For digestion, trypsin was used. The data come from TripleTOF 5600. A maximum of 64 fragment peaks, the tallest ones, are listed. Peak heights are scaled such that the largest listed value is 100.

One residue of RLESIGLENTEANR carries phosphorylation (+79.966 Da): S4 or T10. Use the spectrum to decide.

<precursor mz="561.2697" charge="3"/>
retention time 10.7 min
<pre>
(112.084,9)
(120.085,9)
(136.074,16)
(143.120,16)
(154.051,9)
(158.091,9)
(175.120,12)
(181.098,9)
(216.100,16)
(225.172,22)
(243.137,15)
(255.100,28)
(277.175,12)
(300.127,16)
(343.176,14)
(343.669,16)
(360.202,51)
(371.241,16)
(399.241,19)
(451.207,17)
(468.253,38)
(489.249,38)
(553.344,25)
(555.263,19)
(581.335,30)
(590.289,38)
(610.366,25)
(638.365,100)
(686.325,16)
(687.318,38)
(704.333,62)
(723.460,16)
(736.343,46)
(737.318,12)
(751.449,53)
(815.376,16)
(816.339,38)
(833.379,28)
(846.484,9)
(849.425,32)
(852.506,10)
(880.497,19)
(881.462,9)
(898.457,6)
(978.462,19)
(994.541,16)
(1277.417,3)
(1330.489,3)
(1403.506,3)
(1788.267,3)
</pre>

It sits on S4: RLES(+79.97)IGLENTEANR. y5 at 590.289, y6 at 704.333 and b6 at 736.343 can be matched with the modification on S4, but not with it on T10.

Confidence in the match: 99%
Peak assignments: 158.091 = y1-NH3, 175.120 = y1, 216.100 = int NT, 243.137 = int LE, 343.176 = y3-NH3, 343.669 = y6-H2O++, 360.202 = y3, 371.241 = a3, 399.241 = b3, 468.253 = b4-H3PO4, 489.249 = y4, 555.263 = p-H2O+++, 581.335 = b5-H3PO4, 590.289 = y5, 638.365 = b6-H3PO4, 686.325 = y6-H2O, 687.318 = y6-NH3, 704.333 = y6, 736.343 = b6, 751.449 = b7-H3PO4, 815.376 = y7-H2O, 816.339 = y7-NH3, 833.379 = y7, 849.425 = b7, 880.497 = b8-H3PO4, 978.462 = b8, 994.541 = b9-H3PO4